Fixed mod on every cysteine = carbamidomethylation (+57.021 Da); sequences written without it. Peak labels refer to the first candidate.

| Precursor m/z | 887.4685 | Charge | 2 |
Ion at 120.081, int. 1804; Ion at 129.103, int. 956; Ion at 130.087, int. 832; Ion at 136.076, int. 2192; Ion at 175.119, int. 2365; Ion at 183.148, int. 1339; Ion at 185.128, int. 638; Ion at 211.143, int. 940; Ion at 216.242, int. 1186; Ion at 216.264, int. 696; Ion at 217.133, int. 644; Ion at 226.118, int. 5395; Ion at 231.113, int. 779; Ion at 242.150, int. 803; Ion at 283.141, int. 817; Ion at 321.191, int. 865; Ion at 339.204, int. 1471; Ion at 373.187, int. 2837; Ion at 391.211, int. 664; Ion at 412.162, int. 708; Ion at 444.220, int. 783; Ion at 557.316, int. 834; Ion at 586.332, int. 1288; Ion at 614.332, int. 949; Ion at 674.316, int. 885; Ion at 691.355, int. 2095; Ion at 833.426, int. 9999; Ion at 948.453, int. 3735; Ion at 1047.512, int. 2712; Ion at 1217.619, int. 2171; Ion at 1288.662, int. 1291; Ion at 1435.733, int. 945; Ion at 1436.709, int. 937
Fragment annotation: 833.426 -> y8 | 226.118 -> internal PQ | 948.453 -> y9 | 373.187 -> internal PQF | 1047.512 -> y10 | 175.119 -> y1 | 1217.619 -> y12 | 691.355 -> y6 | 120.081 -> imm(F) | 339.204 -> b3 | 183.148 -> a2 | 1288.662 -> y13 | 586.332 -> a6 | 614.332 -> b6 | 1435.733 -> y14 | 211.143 -> b2 | 674.316 -> y6-NH3 | 321.191 -> b3-H2O | 557.316 -> b5 | 283.141 -> internal APN | 242.150 -> internal AGI | 444.220 -> internal PQFA | 391.211 -> y3-H2O
Proposed peptide: LPQFAGIVN(+0.98)AAPNASFR, probability 0.99
Precursor error: +0.8 ppm
Explained intensity: 83%
Bonds covered: 10 of 16
Organism: Proteus mirabilis
Observed mass: 1772.922 Da

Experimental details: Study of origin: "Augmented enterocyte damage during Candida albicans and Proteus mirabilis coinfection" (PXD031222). Organisms in this study: Candida albicans and Proteus mirabilis HI4320. Sample conditions: strain: HI4320; medium: KBM cell culture medium; treatment: none (unconditioned medium); time: 5 h. Proteolytic enzyme: trypsin. The measurements were made on Q Exactive HF.